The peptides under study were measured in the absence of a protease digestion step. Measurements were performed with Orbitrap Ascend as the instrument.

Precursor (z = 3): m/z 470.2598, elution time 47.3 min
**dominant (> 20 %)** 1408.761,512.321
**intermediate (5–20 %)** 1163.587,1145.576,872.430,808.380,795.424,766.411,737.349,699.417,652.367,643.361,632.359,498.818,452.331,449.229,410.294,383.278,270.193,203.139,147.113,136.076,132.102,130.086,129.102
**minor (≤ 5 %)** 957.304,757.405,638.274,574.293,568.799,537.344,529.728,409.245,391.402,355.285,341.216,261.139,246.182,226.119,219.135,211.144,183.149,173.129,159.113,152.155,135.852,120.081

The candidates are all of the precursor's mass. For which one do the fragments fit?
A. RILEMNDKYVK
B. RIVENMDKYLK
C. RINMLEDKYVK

A, namely RILEMNDKYVK. Tally of matched b and y ions: 14 for A, 2 for B and 9 for C.

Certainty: 99%
Peak identities: [(129.102, "y1-18"), (130.086, "y1-17"), (136.076, "Y immonium"), (147.113, "y1"), (246.182, "y2"), (270.193, "b2"), (355.285, "a3"), (383.278, "b3"), (409.245, "y3"), (449.229, "y7^2"), (512.321, "b4"), (537.344, "y4"), (643.361, "b5"), (652.367, "y5"), (757.405, "b6"), (766.411, "y6"), (872.430, "b7"), (1145.576, "b9-18"), (1163.587, "b9"), (1408.761, "precursor")]
Likely interfering peptide: GSYDKSVAL, charge 2, m/z 470.24; its peaks: y1 132.102, y2 203.139, y6 632.359, b7 737.349, y7 795.424, b8 808.380